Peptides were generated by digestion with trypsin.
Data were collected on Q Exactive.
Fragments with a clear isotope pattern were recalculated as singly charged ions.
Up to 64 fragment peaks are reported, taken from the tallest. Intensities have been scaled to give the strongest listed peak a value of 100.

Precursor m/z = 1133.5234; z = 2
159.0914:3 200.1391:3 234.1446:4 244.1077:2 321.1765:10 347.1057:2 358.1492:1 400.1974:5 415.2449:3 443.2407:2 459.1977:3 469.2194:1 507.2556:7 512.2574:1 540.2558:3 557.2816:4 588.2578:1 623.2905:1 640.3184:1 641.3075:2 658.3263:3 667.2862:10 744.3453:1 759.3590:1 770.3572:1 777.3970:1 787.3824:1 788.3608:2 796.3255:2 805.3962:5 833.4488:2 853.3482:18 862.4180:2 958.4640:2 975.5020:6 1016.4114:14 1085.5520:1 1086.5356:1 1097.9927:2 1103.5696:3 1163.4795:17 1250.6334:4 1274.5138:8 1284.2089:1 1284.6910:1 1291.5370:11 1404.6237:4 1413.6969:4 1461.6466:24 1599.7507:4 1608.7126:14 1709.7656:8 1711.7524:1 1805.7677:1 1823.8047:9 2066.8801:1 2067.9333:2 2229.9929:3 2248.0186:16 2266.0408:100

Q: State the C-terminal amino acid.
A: That is lysine (K).

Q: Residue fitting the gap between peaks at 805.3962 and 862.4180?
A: The observed gap, 57.0218, agrees with the residue mass of glycine (G), 57.0215.

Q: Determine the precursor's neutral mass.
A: 2265.032 Da, obtained as 2 × (m/z − 1.00728).

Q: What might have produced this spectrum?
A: AKGWNTFGLQFYGEC[+57.0215]WSSK
Assignment confidence: 99%

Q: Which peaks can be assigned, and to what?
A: 159.09 = imm. W, 200.14 = b2, 234.14 = y2, 244.11 = internal-GW, 321.18 = y3, 358.15 = internal-GWN, 415.24 = a4, 443.24 = b4, 459.20 = internal-GWNT, 507.26 = y4, 540.26 = b5-NH3, 557.28 = b5, 640.32 = b6-H2O, 641.31 = b6-NH3, 658.33 = b6, 667.29 = y5, 787.38 = b7-H2O, 796.33 = y6, 805.40 = b7, 853.35 = y7, 862.42 = b8, 975.50 = b9, 1016.41 = y8, 1085.55 = b10-H2O, 1086.54 = b10-NH3, 1097.99 = y18(2+), 1103.57 = b10, 1163.48 = y9, 1250.63 = b11, 1274.51 = y10-NH3, 1291.54 = y10, 1404.62 = y11, 1413.70 = b12, 1461.65 = y12, 1599.75 = b14, 1608.71 = y13, 1709.77 = y14, 1823.80 = y15, 2266.04 = p

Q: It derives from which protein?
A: Uncharacterized protein (NEMVEDRAFT_v1g243529, A7S8B2), residues 263 to 281.

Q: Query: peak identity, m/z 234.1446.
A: The annotation at m/z 234.1446 is y2, which stands for the last 2 residues (SK), charge 1+.